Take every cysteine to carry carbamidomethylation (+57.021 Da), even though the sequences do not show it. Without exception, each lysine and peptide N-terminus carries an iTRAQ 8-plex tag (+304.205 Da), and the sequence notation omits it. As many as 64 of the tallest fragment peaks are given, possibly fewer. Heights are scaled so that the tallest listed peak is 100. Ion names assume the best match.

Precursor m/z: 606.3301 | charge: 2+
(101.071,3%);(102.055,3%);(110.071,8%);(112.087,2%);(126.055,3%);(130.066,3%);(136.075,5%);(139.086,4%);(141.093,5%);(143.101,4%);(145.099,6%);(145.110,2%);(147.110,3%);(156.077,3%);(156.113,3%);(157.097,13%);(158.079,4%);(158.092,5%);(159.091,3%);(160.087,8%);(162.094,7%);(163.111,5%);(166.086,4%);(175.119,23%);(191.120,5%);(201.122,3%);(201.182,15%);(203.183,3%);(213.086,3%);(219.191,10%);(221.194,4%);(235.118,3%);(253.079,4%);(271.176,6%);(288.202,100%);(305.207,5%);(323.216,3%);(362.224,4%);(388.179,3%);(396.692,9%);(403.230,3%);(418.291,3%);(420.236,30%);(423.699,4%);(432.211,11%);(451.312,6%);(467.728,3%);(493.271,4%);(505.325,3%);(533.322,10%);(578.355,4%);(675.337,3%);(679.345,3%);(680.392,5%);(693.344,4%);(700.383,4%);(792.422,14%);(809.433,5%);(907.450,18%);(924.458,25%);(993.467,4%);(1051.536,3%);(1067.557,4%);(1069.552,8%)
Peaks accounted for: y1 +R 175.12; y2 +L 288.20; y3 +D 403.23; y5 +FE 679.35; y6 +L 792.42; b1 +D 420.24; b2 +L 533.32; b3 +F 680.39; b4 +E 809.43; b5 +D 924.46; y1-NH3 158.09; y2-NH3 271.18; a2 505.33; immonium E 102.06; immonium R-NH3 112.09
Candidate sequences:
1) DLFEDLR, probability 0.95
Mods: only the fixed ones
Formula: C47[13C]7H86N13[15N]O17
Calculated monoisotopic mass: 1210.6501 Da
Bond coverage: 6 of 6
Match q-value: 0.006
Protein: Calponin-homology (CH) domain-containing protein (C7M84_001423, A0A423TTT2)
Position in protein: 27-33
Protein's organism: Penaeus vannamei
Residues whose order the peaks leave open: none

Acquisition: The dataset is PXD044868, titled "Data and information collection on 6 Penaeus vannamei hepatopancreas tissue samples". Origin (species): Penaeus vannamei. Recorded for this sample: material: hepatopancreas; treatment: white spot syndrome virus infection; time: 12 h post infection. The proteins had been digested by trypsin. For these measurements the instrument was Q Exactive HF.